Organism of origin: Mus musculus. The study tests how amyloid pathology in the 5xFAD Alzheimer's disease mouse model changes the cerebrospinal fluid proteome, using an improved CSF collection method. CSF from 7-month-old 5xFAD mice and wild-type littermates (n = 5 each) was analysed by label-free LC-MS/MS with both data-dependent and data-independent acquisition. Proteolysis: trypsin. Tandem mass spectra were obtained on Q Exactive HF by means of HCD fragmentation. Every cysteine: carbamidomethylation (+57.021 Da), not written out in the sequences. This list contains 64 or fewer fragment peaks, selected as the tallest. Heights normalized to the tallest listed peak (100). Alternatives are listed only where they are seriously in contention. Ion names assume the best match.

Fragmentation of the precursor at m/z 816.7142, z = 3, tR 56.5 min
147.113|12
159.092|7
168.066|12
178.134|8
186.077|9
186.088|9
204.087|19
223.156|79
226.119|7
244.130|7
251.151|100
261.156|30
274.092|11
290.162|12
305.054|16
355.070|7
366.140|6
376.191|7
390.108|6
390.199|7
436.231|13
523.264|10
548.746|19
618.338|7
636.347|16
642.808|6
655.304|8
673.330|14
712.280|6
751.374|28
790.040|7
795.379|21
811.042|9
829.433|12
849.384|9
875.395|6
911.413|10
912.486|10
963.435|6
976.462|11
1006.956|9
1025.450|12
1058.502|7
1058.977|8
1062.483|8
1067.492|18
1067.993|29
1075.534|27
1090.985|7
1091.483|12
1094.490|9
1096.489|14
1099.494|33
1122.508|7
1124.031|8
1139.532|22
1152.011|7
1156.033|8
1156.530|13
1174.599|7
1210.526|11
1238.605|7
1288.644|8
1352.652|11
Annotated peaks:
| m/z | ion |
|---|---|
| 251.151 | b2 |
| 223.156 | a2 |
| 1099.494 | y18(2+) |
| 261.156 | y2 |
| 1067.993 | y18-CH4SO(2+)+i |
| 751.374 | b7 |
| 1075.534 | y8-CH4SO |
| 1139.532 | y8 |
| 795.379 | precursor-CH4SO(3+) |
| 548.746 | b10(2+) |
| 1067.492 | y18-CH4SO(2+) |
| 636.347 | b6 |
| 1096.489 | b10 |
| 673.330 | y5 |
| 1156.530 | y19(2+)+i |
| 436.231 | b4 |
| 1025.450 | b9 |
| 147.113 | y1 |
| 1091.483 | y18-NH3(2+)+i |
| 290.162 | b3-H2O |
| 829.433 | y6 |
| 1210.526 | b11 |
| 1352.652 | y10 |
| 976.462 | y7 |
| 911.413 | b8 |
| 523.264 | b5 |
| 811.042 | precursor-NH3(3+) |
| 1006.956 | y16(2+) |
| 849.384 | y13(2+) |
| 1094.490 | b18(2+) |
| 186.088 | GQ internal |
| 1288.644 | y10-CH4SO |
| 1156.033 | y19(2+) |
| 655.304 | b12(2+) |
| 1124.031 | y19-CH4SO(2+) |
| 1238.605 | y9 |
| 376.191 | b7(2+) |
| 244.130 | y2-NH3 |
| 1090.985 | y18-NH3(2+) |
| 1122.508 | y8-NH3 |
| 390.199 | y3 |
| 1174.599 | y9-CH4SO |
| 159.092 | Imm-W |
| 618.338 | b6-H2O |
| 390.108 | DCN internal |
| 963.435 | y15(2+) |
ID: HLGQSLDCNANVYM[Oxidation]RPWENK, 99%
Molecular formula: C104H158N32O33S2; Error: +4.0 ppm; Backbone bonds with an ion: 17 of 19; Measured neutral mass: 2447.121 Da